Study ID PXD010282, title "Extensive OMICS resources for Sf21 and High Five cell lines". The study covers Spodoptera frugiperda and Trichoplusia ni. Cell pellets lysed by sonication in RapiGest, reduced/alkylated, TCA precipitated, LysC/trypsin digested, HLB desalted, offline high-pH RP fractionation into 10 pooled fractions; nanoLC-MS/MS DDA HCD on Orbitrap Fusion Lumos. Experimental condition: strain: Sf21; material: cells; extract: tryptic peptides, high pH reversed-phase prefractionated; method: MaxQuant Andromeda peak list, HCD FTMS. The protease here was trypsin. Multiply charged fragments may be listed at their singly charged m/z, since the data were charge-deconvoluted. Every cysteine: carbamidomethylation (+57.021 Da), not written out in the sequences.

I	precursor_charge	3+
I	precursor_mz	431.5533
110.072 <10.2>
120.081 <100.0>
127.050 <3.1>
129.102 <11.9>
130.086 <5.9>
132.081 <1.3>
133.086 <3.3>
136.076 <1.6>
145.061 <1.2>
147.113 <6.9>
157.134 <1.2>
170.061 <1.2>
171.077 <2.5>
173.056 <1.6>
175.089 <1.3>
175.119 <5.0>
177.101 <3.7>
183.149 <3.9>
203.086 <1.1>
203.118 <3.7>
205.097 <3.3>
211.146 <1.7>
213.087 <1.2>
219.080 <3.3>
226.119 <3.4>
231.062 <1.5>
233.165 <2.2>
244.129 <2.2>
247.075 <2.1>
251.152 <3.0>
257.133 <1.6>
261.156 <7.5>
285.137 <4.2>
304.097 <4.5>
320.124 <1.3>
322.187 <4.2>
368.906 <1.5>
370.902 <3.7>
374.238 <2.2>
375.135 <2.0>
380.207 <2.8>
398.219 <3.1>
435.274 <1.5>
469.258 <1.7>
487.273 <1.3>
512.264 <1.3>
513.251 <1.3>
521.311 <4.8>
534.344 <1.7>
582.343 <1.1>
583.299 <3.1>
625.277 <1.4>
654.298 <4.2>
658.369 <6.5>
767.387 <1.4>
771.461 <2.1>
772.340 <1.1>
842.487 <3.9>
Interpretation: FGDMALHFLNK - 99%
Modifications: none
Elemental formula: C60H89N15O15S
Monoisotopic mass: 1291.6383 Da
Precursor error: -0.2 ppm
Observed mass: 1291.638 Da
Order not shown by the fragments: F1-G2
Labelled peaks: 120.081 imm. F | 129.102 y1-H2O | 110.072 imm. H | 261.156 y2 | 147.113 y1 | 658.369 y5 | 130.086 y1-NH3 | 521.311 y4 | 304.097 internal GDM | 322.187 internal ALH | 285.137 internal HF | 842.487 y7 | 177.101 a2 | 219.080 internal DM-CO | 205.097 b2 | 398.219 internal LHF | 251.152 internal LH | 374.238 y3 | 244.129 y2-NH3 | 247.075 internal DM | 771.461 y6 | 375.135 internal GDMA | 469.258 internal ALHF | 173.056 internal GD | 320.124 b3 | 487.273 y8++ | 175.089 internal MA-CO | 512.264 internal HFLN | 145.061 internal GD-CO | 772.340 b7 | 203.086 internal MA